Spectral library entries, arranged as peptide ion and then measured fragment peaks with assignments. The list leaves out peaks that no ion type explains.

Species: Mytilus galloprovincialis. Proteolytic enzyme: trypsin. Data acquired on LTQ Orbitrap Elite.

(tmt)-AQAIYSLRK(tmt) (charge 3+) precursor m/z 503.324
101.072 7 Imm-Q
136.077 46 Imm-Y
230.174 100 whole tag
273.216 8 a1
301.212 18 b1
376.281 33 y1
401.278 7 a2
429.272 45 b2
500.310 76 b3
515.357 17 y2-NH3
585.401 10 a4
613.395 39 b4
628.442 13 y3-NH3
715.476 27 y4-NH3
776.462 11 b5
863.496 9 b6
878.543 25 y5-NH3
895.568 9 y5
1062.661 6 y7-NH3
1079.690 19 y7
1190.730 6 y8-NH3
1207.746 15 y8
1507.956 24 precursor
Estimated probability: 90%

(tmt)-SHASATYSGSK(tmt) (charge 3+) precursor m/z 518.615
117.065 2 SG-CO internal
136.076 54 Imm-Y
145.060 2 SG internal
159.076 5 AS internal
209.104 2 HA internal
223.108 3 YS-CO internal
230.170 27 whole tag
242.113 4 SAT-H2O internal
251.102 1 YS internal
251.663 1 y3-H2O^2
260.124 1 SAT internal
289.207 3 a1
317.202 16 b1
376.275 15 y1
392.711 1 b6^2
426.266 48 a2
436.250 4 b2-H2O
454.260 100 b2
463.307 17 y2
497.303 13 a3
502.318 1 y3-H2O
520.328 39 y3
525.298 52 b3
584.334 17 a4
589.350 4 y4-H2O
594.320 55 b4-H2O
607.360 60 y4
612.329 80 b4
655.372 9 a5
665.354 15 b5-H2O
683.366 27 b5
752.410 2 y5-H2O
756.420 3 a6
766.403 27 b6-H2O
770.424 15 y5
784.414 6 b6
871.469 5 y6
Estimated probability: 99%

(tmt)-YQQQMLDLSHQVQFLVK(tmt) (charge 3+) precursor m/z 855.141
101.070 8 Imm-Q
110.071 90 Imm-H
120.081 12 Imm-F
136.075 7 Imm-Y
197.103 8 SH-CO internal
225.097 13 SH internal
228.134 8 QV internal
230.170 100 whole tag
257.124 7 QQ internal
266.124 10 HQ internal
276.134 6 QF internal
365.238 7 a1
376.275 82 y1
393.233 15 b1
475.343 23 y2
521.290 23 b2
588.430 16 y3
621.355 8 a3
649.349 36 b3
735.496 31 y4
777.406 53 b4
801.405 6 b11^2
846.527 19 y5-NH3
863.553 26 y5
908.449 33 b5
1021.523 12 b6
1136.559 78 b7
1318.663 12 b9-H2O
1319.649 12 b9-NH3
1336.671 19 b9
Estimated probability: 99%